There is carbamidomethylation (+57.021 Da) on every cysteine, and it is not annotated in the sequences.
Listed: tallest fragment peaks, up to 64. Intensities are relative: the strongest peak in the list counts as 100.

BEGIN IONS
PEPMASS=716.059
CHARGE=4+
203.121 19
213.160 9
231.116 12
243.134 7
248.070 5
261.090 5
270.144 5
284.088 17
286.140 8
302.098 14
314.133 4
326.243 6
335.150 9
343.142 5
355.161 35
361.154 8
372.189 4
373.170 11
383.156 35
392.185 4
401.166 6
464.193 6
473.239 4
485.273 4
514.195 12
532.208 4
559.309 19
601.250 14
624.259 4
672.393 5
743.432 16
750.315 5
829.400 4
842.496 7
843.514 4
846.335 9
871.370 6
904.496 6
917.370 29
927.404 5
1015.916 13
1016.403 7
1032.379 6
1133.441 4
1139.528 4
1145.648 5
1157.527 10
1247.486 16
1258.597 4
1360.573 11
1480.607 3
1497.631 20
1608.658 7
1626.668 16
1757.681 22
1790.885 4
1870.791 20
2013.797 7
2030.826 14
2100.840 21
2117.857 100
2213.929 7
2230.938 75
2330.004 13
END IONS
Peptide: EGDVMVLSCLMEHLNTDAMNHECR
Est. probability: 99%
Modifications: only the fixed ones
Backbone bonds with an ion: 17 of 23
Organism: Nematostella vectensis
Fragment matches:
- int(VM-CO), 203.121
- int(VL), 213.160
- int(VM), 231.116
- int(SC), 248.070
- int(ME), 261.090
- b3-H2O, 284.088
- b3, 302.098
- y2, 335.150
- int(LSC-H2O), 343.142
- int(LSC), 361.154
- a4, 373.170
- b4-H2O, 383.156
- b4, 401.166
- y3, 464.193
- b5-H2O, 514.195
- b5, 532.208
- y4, 601.250
- y6, 846.335
- y7, 917.370
- y16²⁺, 1015.916
- y9, 1133.441
- y10, 1247.486
- y11, 1360.573
- y12-NH3, 1480.607
- y12, 1497.631
- y13-H2O, 1608.658
- y13, 1626.668
- y15, 1870.791
- y16-NH3, 2013.797
- y16, 2030.826
- y17-NH3, 2100.840
- y17, 2117.857
- y18-NH3, 2213.929
- y18, 2230.938
- y19, 2330.004

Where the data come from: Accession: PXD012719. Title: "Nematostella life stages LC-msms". Sample species: Nematostella vectensis. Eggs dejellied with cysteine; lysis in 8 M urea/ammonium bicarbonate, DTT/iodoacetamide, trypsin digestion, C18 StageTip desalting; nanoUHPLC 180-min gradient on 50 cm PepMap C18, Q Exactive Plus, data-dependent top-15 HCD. The proteins were cleaved with trypsin. The software merged each recognised isotope cluster into one peak at charge 1.